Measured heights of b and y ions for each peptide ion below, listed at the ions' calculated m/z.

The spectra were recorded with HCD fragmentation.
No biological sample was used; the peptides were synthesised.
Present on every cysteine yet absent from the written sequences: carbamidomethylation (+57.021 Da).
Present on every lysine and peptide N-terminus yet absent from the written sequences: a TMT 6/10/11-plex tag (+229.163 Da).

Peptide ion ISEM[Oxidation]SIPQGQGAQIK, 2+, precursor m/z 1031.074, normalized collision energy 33
peak 343.254 58 b1
peak 376.276 92 y1
peak 430.286 20 b2
peak 489.360 34 y2
peak 559.329 36 b3
peak 578.338 14 y9++
peak 617.418 22 y3
peak 688.456 8 y4
peak 706.364 10 b4
peak 745.477 24 y5
peak 793.396 32 b5
peak 873.536 5 y6
peak 906.480 44 b6
peak 930.557 20 y7
peak 1058.616 3 y8
peak 1131.592 3 b8
peak 1155.668 100 y9
peak 1268.752 5 y10
peak 1355.784 3 y11

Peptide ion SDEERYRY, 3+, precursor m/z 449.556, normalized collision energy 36
peak 182.081 8 y1
peak 317.202 13 b1
peak 329.177 15 y4++
peak 338.182 24 y2
peak 393.698 40 y5++
peak 423.711 13 b5++
peak 432.229 100 b2
peak 458.220 26 y6++
peak 501.246 30 y3
peak 515.733 6 y7++
peak 561.272 58 b3
peak 690.314 10 b4
peak 1009.479 2 b6

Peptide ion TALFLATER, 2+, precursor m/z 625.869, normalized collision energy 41
peak 175.119 90 y1
peak 304.162 10 y2
peak 331.218 30 b1
peak 402.255 48 b2
peak 405.209 7 y3
peak 476.246 10 y4
peak 515.339 83 b3
peak 589.330 10 y5
peak 662.407 100 b4
peak 736.399 13 y6
peak 775.492 35 b5
peak 846.529 15 b6
peak 849.483 10 y7
peak 920.520 17 y8
peak 947.576 3 b7